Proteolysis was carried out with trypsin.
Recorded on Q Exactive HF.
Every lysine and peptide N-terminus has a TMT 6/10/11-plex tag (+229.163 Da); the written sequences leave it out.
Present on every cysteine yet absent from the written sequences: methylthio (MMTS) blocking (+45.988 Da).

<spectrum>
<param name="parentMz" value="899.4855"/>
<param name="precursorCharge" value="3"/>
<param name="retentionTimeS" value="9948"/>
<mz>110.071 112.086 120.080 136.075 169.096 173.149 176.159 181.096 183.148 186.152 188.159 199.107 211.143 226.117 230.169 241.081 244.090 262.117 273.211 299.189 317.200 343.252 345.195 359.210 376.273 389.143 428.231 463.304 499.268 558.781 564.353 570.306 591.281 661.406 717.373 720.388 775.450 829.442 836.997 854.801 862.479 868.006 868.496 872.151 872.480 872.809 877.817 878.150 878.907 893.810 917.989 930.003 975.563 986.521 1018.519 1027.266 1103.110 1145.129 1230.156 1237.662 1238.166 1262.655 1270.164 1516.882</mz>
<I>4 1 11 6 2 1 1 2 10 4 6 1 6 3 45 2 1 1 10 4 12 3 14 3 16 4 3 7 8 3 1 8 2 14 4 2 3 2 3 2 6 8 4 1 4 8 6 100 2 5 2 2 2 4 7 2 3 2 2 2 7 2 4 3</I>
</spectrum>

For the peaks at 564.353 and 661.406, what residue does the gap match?
The separation is 97.053, consistent with proline (P) at residue mass 97.053.

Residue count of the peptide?
Residue count: 20.

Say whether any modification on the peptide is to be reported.
Yes. Modification(s): oxidation on M2.

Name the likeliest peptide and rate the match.
DM[Oxidation]AAFNERPIIFALSNPTSK
Est. probability: 99%

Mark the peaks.
112.09 -> Imm-R-NH3, 120.08 -> Imm-F, 230.17 -> intact tag, 317.20 -> a1, 345.20 -> b1, 376.27 -> y1, 428.23 -> b2-CH4SO, 463.30 -> y2, 499.27 -> b3-CH4SO, 564.35 -> y3, 570.31 -> b4-CH4SO, 661.41 -> y4, 717.37 -> b5-CH4SO, 775.45 -> y5, 837.00 -> y13 2+, 862.48 -> y6, 878.15 -> parent-CH4SO 3+, 893.81 -> parent-NH3 3+, 917.99 -> b14 2+, 975.56 -> y7, 1018.52 -> b16 2+, 1103.11 -> y18 2+, 1516.88 -> y12

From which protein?
NADP-dependent malic enzyme (Me1, P06801, Mus musculus), residues 393 to 412; the same sequence is also encoded elsewhere (other genes: 1).

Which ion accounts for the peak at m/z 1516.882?
The peak at m/z 1516.882 is the ion y12, which here means the last 12 residues (PIIFALSNPTSK), charge 1+.

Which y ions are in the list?
y1, y2, y3, y4, y5, y6, y7, y12, y13 and y18.

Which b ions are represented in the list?
b1, b14 and b16.